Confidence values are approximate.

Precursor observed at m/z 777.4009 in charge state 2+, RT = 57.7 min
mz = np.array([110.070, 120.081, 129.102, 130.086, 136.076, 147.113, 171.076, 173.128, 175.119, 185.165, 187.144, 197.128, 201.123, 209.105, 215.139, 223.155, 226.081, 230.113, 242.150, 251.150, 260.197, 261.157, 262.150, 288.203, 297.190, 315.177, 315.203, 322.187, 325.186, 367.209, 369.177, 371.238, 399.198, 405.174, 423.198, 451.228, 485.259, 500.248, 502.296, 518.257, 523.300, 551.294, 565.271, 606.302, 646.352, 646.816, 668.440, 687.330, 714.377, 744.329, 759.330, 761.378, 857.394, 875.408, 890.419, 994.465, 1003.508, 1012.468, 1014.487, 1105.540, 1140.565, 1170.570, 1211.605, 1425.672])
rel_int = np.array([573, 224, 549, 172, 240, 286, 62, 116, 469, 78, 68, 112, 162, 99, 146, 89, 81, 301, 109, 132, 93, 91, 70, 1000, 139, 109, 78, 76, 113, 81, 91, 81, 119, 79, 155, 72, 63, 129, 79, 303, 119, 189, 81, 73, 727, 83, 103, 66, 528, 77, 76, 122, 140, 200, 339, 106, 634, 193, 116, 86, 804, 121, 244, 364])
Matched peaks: 147.113 (y1 +K), 646.352 (y5), 761.378 (y6 +D), 890.419 (y7 +E), 1003.508 (y8 +L), 1140.565 (y9 +H), 1211.605 (y10 +A), 606.302 (y10++), 230.113 (b3 +AGT), 551.294 (b6 +LAH), 129.102 (y1-H2O), 130.086 (y1-NH3), 325.186 (b4-H2O), 523.300 (a6), 322.187 (int LAH), 451.228 (int AHLE), 500.248 (int DLRD), 110.070 (imm(H))
Top hit: AGTLAHLEDLRDDK
Est. probability: 0.99
Lower-ranked matches: none close
Mods: none
Chemical formula: C65H108N20O24
Monoisotopic mass: 1552.7845 Da
Precursor error: +1.7 ppm
Matched intensity: 44%
Observed mass: 1552.787 Da
Order not fixed by the main ion series: A1-T3, L10-D13

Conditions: The sample was taken from Schistosoma mansoni. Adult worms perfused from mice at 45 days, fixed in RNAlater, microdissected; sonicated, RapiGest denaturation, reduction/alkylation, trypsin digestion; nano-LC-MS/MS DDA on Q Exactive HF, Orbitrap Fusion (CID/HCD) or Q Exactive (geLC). Sample conditions: material: male head; time: adult, 45 days after mouse infection; sex: male. Digestion protease: trypsin.